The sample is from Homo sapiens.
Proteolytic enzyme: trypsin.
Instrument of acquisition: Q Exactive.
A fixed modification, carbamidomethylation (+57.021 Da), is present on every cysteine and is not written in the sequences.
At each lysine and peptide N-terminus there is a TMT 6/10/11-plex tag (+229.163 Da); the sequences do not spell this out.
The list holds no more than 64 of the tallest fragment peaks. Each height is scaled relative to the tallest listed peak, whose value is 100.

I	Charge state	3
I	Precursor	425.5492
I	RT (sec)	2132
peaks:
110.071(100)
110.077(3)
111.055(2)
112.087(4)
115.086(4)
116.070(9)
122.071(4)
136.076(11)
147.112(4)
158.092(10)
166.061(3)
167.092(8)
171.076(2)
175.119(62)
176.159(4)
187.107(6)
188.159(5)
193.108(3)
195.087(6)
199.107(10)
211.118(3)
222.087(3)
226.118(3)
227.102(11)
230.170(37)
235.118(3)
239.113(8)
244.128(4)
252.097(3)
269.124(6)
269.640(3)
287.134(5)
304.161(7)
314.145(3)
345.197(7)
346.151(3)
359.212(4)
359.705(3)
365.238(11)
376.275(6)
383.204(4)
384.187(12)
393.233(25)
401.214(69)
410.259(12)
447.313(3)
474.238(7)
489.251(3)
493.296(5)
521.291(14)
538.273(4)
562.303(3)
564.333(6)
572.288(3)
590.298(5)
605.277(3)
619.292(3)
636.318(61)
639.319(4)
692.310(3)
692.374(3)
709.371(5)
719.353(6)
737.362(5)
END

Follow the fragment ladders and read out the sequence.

A precursor at m/z 425.5492 with charge 3+ means a neutral mass of 1273.626 Da.

Starting from water plus a proton (19.018), the y series reads from the C-terminus:
y1 175.119: +156.101 = R
y2 304.161: +129.042 = E
y3 401.214: +97.053 = P
y4 538.273: +137.059 = H
y5 639.319: +101.046 = T
Step from the final y ion to the whole peptide (MH+): 635.31 = unidentified residues

The b ions, taken from the N-terminus, build up from a proton (1.007):
b1 393.233: +392.226 = Y with the terminal +229.16
b2 521.291: +128.058 = Q
b3 636.318: +115.027 = D
b4 737.362: +101.044 = T

The peptide comes out as YQDTHPER, calculated mass 1273.625 Da.

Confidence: 99%
Explained peaks:
175.119  y1
304.161  y2
401.214  y3
538.273  y4
269.640  y4^2
639.319  y5
393.233  b1
521.291  b2
636.318  b3
737.362  b4
158.092  y1-17
287.134  y2-17
383.204  y3-18
384.187  y3-17
619.292  b3-17
719.353  b4-18
365.238  a1
493.296  a2
709.371  a4
199.107  int PE-28
211.118  int TH-28
227.102  int PE
235.118  int HP
239.113  int TH
110.071  imm H
112.087  imm R-17
136.076  imm Y
230.170  tag ion